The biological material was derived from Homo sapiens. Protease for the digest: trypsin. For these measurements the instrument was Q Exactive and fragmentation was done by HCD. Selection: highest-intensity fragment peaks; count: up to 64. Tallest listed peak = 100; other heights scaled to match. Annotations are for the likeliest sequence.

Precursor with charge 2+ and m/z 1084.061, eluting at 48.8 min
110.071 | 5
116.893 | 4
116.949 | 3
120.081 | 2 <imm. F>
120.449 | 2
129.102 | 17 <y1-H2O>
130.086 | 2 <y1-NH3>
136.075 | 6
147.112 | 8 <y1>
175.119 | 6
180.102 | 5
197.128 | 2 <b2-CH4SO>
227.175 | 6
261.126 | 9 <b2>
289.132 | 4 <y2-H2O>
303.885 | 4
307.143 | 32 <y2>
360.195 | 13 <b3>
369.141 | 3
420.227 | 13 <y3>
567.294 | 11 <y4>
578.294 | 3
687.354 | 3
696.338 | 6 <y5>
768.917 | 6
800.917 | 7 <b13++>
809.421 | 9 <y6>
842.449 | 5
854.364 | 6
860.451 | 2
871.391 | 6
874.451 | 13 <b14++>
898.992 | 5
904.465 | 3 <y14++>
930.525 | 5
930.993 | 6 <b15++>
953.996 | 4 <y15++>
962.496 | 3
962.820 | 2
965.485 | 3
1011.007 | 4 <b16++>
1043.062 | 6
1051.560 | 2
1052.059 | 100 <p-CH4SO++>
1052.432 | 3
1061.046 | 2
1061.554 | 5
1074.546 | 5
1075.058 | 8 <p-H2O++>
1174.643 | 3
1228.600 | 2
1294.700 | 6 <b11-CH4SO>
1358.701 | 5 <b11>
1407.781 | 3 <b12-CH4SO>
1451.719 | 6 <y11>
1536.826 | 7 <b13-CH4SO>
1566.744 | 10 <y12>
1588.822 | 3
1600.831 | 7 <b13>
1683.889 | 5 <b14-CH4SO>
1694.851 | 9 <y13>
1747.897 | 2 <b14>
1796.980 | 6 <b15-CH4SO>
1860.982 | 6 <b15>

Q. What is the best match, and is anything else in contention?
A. IM[Oxidation]VIKDIEREDIEFIC[Carbamidomethyl]K - 99%

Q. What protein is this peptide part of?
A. T-complex protein 1 subunit delta (CCT4, P50991), residues 322 to 338.

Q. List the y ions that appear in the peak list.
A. y1, y2, y3, y4, y5, y6, y11, y12, y13, y14 and y15.

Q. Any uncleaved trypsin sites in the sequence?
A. 2 altogether: after K5 and R9.

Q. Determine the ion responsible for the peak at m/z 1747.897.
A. mz=1747.897; ion=b14; description=the first 14 residues (IMVIKDIEREDIEF), charge 1+